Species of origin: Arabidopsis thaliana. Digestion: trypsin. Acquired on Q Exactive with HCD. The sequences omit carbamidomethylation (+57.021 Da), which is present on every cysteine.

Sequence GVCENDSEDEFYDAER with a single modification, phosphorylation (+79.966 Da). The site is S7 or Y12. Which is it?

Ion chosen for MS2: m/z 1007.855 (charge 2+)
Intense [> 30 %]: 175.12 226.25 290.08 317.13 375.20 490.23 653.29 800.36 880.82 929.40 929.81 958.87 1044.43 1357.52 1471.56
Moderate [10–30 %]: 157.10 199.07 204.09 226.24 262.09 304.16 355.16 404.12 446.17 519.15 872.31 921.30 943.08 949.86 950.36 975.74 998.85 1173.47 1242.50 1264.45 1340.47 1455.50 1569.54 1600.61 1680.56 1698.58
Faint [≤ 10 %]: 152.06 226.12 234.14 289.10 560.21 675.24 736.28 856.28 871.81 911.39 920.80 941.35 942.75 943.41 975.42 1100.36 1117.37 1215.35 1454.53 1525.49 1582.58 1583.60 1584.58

The observation of y5 at 653.29, y6 at 800.36 and y8 at 1044.43 is consistent with S7 and inconsistent with Y12. S7 bears the modification, and the peptide is GVCENDS(+79.97)EDEFYDAER.

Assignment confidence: very high, 99%
Annotation: b2 = 157.10, y1 = 175.12, CE-CO internal = 262.09, CE internal = 290.08, y2 = 304.16, b3 = 317.13, y3 = 375.20, CEN internal = 404.12, b4 = 446.17, y4 = 490.23, CEND internal = 519.15, b5 = 560.21, y5 = 653.29, b6 = 675.24, y12-H3PO4(2+) = 736.28, y6 = 800.36, y14-H3PO4(2+) = 880.82, y7-H2O = 911.39, y14-H2O(2+) = 920.80, y14-NH3(2+) = 921.30, y7 = 929.40, y14(2+) = 929.81, precursor-H3PO4(2+) = 958.87, precursor-H2O(2+) = 998.85, y8 = 1044.43, b10-H3PO4 = 1117.37, y9 = 1173.47, b10 = 1215.35, y10-H3PO4 = 1242.50, b11-H3PO4 = 1264.45, y10 = 1340.47, y11-H3PO4 = 1357.52, y11 = 1455.50, y12-H3PO4 = 1471.56, b12 = 1525.49, y12 = 1569.54, y13-H3PO4 = 1600.61, y13-H2O = 1680.56, y13 = 1698.58